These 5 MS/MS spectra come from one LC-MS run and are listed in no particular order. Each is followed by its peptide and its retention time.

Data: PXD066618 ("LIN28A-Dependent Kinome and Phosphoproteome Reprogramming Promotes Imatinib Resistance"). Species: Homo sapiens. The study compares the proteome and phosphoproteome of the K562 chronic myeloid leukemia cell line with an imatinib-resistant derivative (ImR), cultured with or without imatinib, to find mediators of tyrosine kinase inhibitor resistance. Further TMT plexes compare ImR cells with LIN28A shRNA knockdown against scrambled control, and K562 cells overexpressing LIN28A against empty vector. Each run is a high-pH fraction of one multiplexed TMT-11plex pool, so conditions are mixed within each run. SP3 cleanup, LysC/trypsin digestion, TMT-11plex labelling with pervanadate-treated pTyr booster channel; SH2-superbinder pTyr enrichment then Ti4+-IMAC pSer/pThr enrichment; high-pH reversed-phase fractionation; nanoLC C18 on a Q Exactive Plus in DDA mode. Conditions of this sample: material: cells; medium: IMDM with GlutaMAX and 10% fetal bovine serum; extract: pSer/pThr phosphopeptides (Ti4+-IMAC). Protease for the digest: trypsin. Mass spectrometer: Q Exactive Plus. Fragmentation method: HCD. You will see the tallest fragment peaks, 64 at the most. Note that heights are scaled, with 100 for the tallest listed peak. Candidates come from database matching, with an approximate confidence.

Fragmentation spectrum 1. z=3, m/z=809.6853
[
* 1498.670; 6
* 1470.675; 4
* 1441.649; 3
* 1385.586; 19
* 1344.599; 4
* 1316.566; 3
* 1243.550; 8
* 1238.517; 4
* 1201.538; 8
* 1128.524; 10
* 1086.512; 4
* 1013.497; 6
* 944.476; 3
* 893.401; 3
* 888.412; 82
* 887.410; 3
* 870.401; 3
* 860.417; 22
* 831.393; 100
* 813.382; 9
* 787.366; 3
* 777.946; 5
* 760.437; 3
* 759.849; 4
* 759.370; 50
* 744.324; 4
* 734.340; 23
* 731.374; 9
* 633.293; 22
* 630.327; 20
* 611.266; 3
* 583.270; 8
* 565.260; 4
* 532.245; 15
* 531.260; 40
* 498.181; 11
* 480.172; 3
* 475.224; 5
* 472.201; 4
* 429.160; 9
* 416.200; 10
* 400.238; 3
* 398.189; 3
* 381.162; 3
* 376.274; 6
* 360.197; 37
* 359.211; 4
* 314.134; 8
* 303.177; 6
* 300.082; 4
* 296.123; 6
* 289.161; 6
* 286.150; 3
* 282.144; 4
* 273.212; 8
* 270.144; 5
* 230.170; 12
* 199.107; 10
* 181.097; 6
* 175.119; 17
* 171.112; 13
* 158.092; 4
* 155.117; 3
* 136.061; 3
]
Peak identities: 175.12 = y1, 289.16 = y3, 360.20 = y4, 475.22 = y5, 532.25 = y6, 633.29 = y7, 734.34 = y8, 831.39 = y9, 416.20 = y9²⁺, 944.48 = y10, 359.21 = b1, 531.26 = b3, 630.33 = b4, 759.37 = b5, 888.41 = b6, 1086.51 = b8, 1201.54 = b9, 1316.57 = b10, 158.09 = y1-NH3, 813.38 = y9-H2O, 1013.50 = y11-H3PO4, 1128.52 = y12-H3PO4, 1243.55 = y13-H3PO4, 1344.60 = y14-H3PO4, 1441.65 = y15-H3PO4, 870.40 = b6-H2O, 1385.59 = b11-H3PO4, 1498.67 = b12-H3PO4, 731.37 = a5, 860.42 = a6, 171.11 = int. PT-CO, 181.10 = int. PT-H2O, 199.11 = int. PT, 296.12 = int. PTD-H2O, 314.13 = int. PTD, 429.16 = int. PTDD, 472.20 = int. PTTGD, 230.17 = cleaved tag
Best hit: [TMT6plex]-EGDVEEPTDDS[Phospho]LPTTGDAGGR
Estimated confidence: very high, 99%
Eluted at 78.6 min

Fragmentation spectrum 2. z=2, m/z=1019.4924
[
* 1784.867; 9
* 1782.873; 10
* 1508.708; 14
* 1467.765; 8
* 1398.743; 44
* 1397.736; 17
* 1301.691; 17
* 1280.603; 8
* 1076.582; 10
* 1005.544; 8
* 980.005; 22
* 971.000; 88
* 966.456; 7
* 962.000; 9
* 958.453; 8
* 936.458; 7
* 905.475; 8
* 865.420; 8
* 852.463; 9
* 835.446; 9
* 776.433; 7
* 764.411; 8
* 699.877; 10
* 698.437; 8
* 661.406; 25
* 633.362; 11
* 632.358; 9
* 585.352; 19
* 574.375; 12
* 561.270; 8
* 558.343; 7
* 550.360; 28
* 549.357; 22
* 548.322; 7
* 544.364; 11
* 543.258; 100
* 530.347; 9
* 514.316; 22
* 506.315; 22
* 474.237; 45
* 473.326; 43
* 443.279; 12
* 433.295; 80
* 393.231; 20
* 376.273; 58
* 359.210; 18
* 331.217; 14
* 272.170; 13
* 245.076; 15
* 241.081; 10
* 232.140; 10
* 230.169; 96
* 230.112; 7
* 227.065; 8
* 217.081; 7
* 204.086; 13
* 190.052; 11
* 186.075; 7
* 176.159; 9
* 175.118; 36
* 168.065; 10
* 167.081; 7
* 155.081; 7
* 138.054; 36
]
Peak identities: 376.27 = y1, 433.30 = y2, 548.32 = y3, 661.41 = y4, 776.43 = y5, 905.48 = y6, 1397.74 = y11, 359.21 = b1, 474.24 = b2, 543.26 = b3-H3PO4, 865.42 = b6-H3PO4, 936.46 = b7-H3PO4, 331.22 = a1, 230.17 = cleaved tag
Best hit: [TMT6plex]-EDS[Phospho]PPQAVEDLDGK[TMT6plex]
Estimated confidence: very high, 99%
Eluted at 94.8 min

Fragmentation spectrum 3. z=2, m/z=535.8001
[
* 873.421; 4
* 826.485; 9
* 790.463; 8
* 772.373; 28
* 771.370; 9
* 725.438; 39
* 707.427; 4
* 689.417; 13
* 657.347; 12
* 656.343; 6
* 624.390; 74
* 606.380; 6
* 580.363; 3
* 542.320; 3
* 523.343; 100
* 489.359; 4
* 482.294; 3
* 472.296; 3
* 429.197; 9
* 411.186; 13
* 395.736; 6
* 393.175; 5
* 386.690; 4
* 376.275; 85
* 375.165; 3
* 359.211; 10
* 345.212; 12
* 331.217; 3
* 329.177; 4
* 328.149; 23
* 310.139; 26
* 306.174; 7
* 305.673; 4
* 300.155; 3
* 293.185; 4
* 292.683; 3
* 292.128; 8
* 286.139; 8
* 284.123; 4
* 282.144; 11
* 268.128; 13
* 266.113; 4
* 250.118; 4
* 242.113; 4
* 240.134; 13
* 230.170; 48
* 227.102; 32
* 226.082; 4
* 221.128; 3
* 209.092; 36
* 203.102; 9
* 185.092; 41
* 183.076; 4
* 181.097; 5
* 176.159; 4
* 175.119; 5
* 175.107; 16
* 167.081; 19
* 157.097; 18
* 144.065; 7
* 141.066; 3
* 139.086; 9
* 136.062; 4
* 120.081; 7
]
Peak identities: 376.28 = y1, 523.34 = y2, 624.39 = y3, 725.44 = y4, 826.49 = y5, 144.07 = b1, 606.38 = y3-H2O, 707.43 = y4-H2O, 227.10 = b2-H2O, 328.15 = b3-H2O, 429.20 = b4-H2O, 175.11 = int. TT-CO, 185.09 = int. TT-H2O, 203.10 = int. TT, 120.08 = imm F, 230.17 = cleaved tag
Best hit: [Acetyl]-TTTTTFK[TMT6plex]
Estimated confidence: very high, 99%
Eluted at 69.7 min

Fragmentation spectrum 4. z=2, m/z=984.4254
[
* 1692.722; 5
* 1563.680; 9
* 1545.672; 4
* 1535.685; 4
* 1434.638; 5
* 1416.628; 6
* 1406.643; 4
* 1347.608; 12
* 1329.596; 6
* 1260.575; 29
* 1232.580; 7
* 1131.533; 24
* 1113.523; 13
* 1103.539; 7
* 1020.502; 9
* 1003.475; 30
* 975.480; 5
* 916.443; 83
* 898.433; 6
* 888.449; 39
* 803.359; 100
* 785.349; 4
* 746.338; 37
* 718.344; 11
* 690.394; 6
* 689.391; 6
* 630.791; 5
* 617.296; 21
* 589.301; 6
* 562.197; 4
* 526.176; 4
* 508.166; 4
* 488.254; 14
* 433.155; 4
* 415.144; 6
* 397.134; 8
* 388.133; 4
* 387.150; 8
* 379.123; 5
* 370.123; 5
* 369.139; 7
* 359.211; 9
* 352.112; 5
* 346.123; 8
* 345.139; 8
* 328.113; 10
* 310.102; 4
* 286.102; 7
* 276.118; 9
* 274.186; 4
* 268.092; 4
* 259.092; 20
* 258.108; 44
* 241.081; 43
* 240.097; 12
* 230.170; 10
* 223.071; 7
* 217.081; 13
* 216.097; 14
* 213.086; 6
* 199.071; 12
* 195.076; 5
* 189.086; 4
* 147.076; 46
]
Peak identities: 147.08 = y1, 276.12 = y2, 359.21 = b1, 488.25 = b2, 617.30 = b3, 746.34 = b4, 803.36 = b5, 916.44 = b6, 1003.48 = b7, 1131.53 = b8, 1260.58 = b9, 1347.61 = b10, 1434.64 = b11, 1563.68 = b12, 1692.72 = b13, 258.11 = y2-H2O, 259.09 = y2-NH3, 387.15 = y3-H2O, 388.13 = y3-NH3, 785.35 = b5-H2O, 898.43 = b6-H2O, 1113.52 = b8-H2O, 1329.60 = b10-H2O, 1416.63 = b11-H2O, 1545.67 = b12-H2O, 589.30 = a3, 718.34 = a4, 888.45 = a6, 975.48 = a7, 1103.54 = a8, 1232.58 = a9, 1406.64 = a11, 1535.69 = a12, 189.09 = int. ES-CO, 199.07 = int. ES-H2O, 216.10 = int. SQ, 217.08 = int. ES, 328.11 = int. SEE-H2O, 345.14 = int. SQE, 346.12 = int. SEE, 433.16 = int. ESSE, 230.17 = cleaved tag
Best hit: [TMT6plex]-EEEEGISQESSEEEQ
Estimated confidence: very high, 99%
Eluted at 58.6 min

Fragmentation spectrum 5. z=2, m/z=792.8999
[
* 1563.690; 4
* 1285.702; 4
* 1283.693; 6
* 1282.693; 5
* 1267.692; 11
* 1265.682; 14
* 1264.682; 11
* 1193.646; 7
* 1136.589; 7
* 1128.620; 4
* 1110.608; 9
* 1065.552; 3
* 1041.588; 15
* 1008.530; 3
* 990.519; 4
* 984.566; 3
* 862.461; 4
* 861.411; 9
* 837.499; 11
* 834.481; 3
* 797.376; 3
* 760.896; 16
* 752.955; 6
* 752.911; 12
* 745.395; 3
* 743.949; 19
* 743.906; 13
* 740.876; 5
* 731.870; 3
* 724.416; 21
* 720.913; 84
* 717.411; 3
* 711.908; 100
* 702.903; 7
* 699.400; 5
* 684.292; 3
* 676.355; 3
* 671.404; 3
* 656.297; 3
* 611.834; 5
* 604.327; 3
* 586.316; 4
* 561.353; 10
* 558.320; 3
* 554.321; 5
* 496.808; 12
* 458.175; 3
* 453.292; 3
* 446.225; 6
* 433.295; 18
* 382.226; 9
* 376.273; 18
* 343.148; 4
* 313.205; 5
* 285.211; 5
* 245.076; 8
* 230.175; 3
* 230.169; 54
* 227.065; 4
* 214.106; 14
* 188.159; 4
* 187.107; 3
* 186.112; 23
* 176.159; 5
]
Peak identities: 376.27 = y1, 433.30 = y2, 561.35 = y3, 724.42 = y4, 837.50 = y5, 984.57 = y6, 1041.59 = y7, 1110.61 = y8-H3PO4, 446.23 = b2-H3PO4, 684.29 = b4-CH4SO, 797.38 = b5-CH4SO, 743.91 = parent-H3PO4²⁺, 760.90 = parent-CH4SO²⁺, 230.17 = cleaved tag
Best hit: [TMT6plex]-M[Oxidation]S[Phospho]GFIYQGK[TMT6plex]
Estimated confidence: very high, 99%
Eluted at 90.8 min